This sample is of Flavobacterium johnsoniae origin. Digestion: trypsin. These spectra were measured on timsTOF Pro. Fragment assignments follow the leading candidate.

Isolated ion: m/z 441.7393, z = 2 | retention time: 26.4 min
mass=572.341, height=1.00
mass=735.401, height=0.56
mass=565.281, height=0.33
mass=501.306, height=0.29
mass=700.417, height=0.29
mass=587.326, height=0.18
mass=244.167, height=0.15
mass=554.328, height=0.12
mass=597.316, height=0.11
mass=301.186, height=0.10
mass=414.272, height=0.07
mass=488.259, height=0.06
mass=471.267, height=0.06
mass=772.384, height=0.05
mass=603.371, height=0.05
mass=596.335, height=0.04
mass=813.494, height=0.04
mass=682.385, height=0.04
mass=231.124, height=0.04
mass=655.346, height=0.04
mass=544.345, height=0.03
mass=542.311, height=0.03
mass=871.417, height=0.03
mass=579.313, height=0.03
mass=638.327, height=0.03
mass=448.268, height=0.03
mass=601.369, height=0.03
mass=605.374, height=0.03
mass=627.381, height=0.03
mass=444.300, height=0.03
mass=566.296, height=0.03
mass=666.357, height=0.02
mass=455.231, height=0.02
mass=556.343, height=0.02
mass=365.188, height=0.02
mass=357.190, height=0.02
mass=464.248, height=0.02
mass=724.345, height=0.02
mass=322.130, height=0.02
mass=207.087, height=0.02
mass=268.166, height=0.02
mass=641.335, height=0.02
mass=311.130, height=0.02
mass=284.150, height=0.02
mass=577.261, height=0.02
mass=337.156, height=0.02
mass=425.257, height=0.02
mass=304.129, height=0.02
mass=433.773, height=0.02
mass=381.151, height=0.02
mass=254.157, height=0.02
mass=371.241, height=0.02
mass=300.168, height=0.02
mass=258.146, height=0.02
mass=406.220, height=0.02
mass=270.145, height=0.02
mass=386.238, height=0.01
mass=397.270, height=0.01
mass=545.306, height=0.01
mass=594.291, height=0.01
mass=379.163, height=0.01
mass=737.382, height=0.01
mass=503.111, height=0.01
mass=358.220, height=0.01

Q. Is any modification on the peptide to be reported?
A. No modification to report.

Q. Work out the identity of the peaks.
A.
mz,ion
244.167,y2 +PK
301.186,y3 +G
414.272,y4 +L
501.306,y5 +S
572.341,y6 +A
735.401,y7 +Y
554.328,y6-H2O
258.146,internal SLG
268.166,internal LGP

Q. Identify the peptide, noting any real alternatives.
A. FYASLGPK (99%)

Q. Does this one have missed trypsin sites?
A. No site was missed.